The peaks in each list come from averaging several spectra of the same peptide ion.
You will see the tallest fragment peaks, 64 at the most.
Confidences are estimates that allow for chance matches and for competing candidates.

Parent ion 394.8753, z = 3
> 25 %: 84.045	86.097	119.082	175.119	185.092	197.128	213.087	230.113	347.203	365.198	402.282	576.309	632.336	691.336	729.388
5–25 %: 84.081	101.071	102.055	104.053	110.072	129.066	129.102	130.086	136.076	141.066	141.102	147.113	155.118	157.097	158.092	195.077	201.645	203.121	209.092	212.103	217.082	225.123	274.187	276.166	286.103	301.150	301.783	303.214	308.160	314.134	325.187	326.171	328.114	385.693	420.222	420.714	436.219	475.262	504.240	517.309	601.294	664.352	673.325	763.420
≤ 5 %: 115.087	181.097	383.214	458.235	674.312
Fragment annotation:
* 197.13 = a2
* 365.20 = y6^2+
* 86.10 = immonium L/I
* 402.28 = y3
* 632.34 = y5
* 729.39 = y6
* 84.05 = a1
* 129.10 = y1-H2O
* 517.31 = y4
* 101.07 = immonium Q
* 225.12 = b2
* 420.71 = y7-NH3^2+
* 84.08 = immonium K-NH3
* 147.11 = y1
* 326.17 = b3
* 130.09 = y1-NH3
* 420.22 = y7-H2O^2+
* 303.21 = y2
* 201.65 = y3^2+
* 308.16 = b3-H2O
* 328.11 = int PDD
* 436.22 = b4-H2O
Suggested sequence: E(pyro)LTQPDDVRK [high]
PTMs: cyclisation to pyroglutamate on E1 | Molecular formula: C50H83N15O18 | Share of listed intensity explained: 41% | Backbone bonds with an ion: 8 of 9 | Taxon: Escherichia coli | Order not shown by the fragments: E1-L2

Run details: The analysed material came from Escherichia coli. How were the ions fragmented? By HCD.